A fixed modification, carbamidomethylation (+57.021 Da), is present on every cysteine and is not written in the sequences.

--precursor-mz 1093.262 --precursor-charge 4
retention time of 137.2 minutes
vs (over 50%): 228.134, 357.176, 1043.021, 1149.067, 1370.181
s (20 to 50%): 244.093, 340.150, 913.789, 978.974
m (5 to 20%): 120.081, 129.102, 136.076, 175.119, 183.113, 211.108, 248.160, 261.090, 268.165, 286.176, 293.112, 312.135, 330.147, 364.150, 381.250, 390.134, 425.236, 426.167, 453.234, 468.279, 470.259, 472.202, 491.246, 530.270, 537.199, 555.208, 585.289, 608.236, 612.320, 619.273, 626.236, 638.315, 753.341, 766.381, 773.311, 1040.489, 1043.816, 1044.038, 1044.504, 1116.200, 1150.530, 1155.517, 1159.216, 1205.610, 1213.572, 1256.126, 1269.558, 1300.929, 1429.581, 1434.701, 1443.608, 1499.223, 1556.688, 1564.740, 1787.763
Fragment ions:
y(19)(2+): 1149.067
b(3): 357.176
y(23)(2+): 1370.181
y(17)(2+): 1043.021
b(2): 228.134
y(23)(3+): 913.789
y(16)(2+): 978.974
NE internal: 244.093
b(3)-NH3: 340.150
immonium F: 120.081
b(2)-NH3: 211.108
y(1): 175.119
YEA internal: 364.150
y(30)(3+): 1213.572
y(25)(2+): 1499.223
y(21)(2+): 1256.126
y(20)(2+): 1205.610
YE internal: 293.112
immonium Y: 136.076
y(28)(3+): 1116.200
y(19)(3+): 766.381
b(5): 585.289
y(24)(2+): 1434.701
b(4): 470.259
y(29)(3+): 1159.216
y(32)(3+): 1300.929
NEID internal: 472.202
PMT internal: 330.147
y(26)(2+): 1564.740
MEE internal: 390.134
y(3): 468.279
DFYE internal: 555.208
b(4)-NH3: 453.234
ME internal: 261.090
FMEE internal: 537.199
DFY internal: 426.167
y(8)(2+): 530.270
Ranking:
1. LNEIDFYEAFMEEPMTIPDKPNSEEEIVSFVEEHRR (0.99)
Elemental formula: C193H289N47O65S2
Theoretical neutral mass: 4369.0195 Da
Intensity explained: 72%
Cleavages seen: 19 of 35
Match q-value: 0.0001
Protein: Calsequestrin-1 (Casq1, O09165)
Neutral mass: 4369.019 Da

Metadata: The biological material was derived from Mus musculus. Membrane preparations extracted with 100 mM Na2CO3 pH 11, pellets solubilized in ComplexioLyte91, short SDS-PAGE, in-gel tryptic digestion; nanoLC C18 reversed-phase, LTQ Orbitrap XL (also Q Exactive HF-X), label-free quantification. For digestion, trypsin was used.